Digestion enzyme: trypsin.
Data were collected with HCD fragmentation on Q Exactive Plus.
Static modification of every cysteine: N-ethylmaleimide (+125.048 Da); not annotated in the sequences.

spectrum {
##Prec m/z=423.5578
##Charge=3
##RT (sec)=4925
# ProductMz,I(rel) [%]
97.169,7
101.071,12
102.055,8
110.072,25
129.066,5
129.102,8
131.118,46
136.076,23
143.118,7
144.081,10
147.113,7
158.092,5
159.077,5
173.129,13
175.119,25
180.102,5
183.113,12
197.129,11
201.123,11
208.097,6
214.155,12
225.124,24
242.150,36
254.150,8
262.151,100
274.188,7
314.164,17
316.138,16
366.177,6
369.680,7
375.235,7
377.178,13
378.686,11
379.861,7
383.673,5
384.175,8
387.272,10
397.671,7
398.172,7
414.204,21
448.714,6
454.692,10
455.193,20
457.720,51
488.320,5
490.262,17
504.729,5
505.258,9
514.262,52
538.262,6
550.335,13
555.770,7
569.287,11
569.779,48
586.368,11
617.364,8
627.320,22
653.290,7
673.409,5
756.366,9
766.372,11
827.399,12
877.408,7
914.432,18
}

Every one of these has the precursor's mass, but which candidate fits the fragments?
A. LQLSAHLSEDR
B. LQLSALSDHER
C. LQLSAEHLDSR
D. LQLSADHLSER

C
Matched b and y ions per candidate: 10 for A, 9 for B, 14 for C and 9 for D.

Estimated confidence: secure
Identified fragments: 101.071 (imm(Q)), 102.055 (imm(E)), 110.072 (imm(H)), 158.092 (y(1)-NH3), 159.077 (int(SA)), 173.129 (int(LS-CO)), 175.119 (y(1)), 183.113 (int(LS-H2O)), 201.123 (int(LS)), 214.155 (a(2)), 225.124 (b(2)-NH3), 242.150 (b(2)), 262.151 (y(2)), 314.164 (y(5)++), 366.177 (int(HLD)), 369.680 (y(6)-H2O++), 377.178 (y(3)), 378.686 (y(6)++), 414.204 (y(7)++), 448.714 (y(8)-H2O++), 457.720 (y(8)++), 490.262 (y(4)), 505.258 (y(9)-H2O++), 514.262 (y(9)++), 569.287 (y(10)-H2O++), 569.779 (y(10)-NH3++), 627.320 (y(5)), 756.366 (y(6)), 827.399 (y(7)), 914.432 (y(8))